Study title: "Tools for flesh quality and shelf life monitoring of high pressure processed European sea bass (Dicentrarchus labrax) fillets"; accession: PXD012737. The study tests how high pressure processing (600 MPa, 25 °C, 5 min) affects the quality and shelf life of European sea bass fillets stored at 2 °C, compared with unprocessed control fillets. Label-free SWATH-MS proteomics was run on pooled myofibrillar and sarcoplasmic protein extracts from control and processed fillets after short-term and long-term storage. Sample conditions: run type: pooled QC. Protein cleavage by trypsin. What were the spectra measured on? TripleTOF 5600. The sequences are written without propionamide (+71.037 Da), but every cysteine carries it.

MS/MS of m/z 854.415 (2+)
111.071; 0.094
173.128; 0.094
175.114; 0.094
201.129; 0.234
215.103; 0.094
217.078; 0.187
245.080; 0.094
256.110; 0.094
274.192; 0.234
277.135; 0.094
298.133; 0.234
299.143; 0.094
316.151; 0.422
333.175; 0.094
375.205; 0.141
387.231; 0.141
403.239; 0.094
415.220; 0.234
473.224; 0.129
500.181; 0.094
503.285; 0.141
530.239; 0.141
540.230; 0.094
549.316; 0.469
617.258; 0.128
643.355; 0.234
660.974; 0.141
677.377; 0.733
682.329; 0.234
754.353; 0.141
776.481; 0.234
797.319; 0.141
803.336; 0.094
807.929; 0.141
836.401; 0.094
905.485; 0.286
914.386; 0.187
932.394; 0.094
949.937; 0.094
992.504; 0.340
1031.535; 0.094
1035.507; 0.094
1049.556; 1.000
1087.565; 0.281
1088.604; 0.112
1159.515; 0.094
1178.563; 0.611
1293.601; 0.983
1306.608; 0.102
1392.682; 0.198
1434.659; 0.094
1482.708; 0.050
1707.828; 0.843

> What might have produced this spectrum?
1) VTDVDEGSEVQFQVR (confidence 99%)

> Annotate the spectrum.
173.128 a(2), 215.103 int(DV), 274.192 y(2), 316.151 b(3), 375.205 int(VQF), 415.220 b(4), 530.239 b(5), 549.316 y(4), 677.377 y(5), 754.353 y(13)(2+), 803.336 b(8), 905.485 y(7), 914.386 b(9)-H2O, 932.394 b(9), 992.504 y(8), 1031.535 y(9)-H2O, 1049.556 y(9), 1159.515 b(11), 1178.563 y(10), 1293.601 y(11), 1392.682 y(12), 1434.659 b(13), 1707.828 precursor

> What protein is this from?
Titin (A0A8P4FY84), residues 6977 to 6991.